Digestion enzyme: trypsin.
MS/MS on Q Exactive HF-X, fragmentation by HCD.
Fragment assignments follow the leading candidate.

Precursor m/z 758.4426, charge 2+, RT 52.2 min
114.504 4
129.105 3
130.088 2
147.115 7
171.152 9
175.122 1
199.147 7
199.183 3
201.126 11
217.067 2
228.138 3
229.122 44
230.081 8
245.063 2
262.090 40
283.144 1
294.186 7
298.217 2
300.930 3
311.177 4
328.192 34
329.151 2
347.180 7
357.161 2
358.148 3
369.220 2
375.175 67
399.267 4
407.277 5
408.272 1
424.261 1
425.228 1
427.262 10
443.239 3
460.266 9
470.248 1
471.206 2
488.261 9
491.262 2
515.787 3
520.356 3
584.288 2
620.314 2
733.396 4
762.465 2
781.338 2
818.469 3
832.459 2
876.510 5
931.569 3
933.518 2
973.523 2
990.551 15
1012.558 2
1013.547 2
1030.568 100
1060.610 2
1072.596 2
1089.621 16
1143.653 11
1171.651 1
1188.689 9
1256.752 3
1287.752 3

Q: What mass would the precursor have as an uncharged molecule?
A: The calculation (m/z − 1.00728) × 2 returns 1514.871 Da.

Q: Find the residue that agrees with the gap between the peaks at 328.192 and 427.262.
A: The difference is 99.070, which corresponds to valine (V), residue mass 99.068.

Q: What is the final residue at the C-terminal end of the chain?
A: The residue is lysine (K).

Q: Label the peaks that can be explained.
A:
129.11  y1-H2O
130.09  y1-NH3
147.12  y1
201.13  a2
229.12  b2
294.19  y2
298.22  int. VVV
328.19  b3
399.27  a4
427.26  b4
520.36  y4
762.47  y6
876.51  y7
973.52  y8-NH3
990.55  y8
1072.60  y9-NH3
1089.62  y9
1188.69  y10
1287.75  y11

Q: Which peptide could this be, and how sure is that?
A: VEVVVNNNQILFK [99%]
Probable co-eluting peptide: M(ox)NLIPTVIEQTSR (2+, m/z 759.41): y1 175.12, b2 262.09, b3 375.18, b4 488.26, y4 491.26, y5 620.31, y6 733.40, y8 933.52, y9 1030.57, y10 1143.65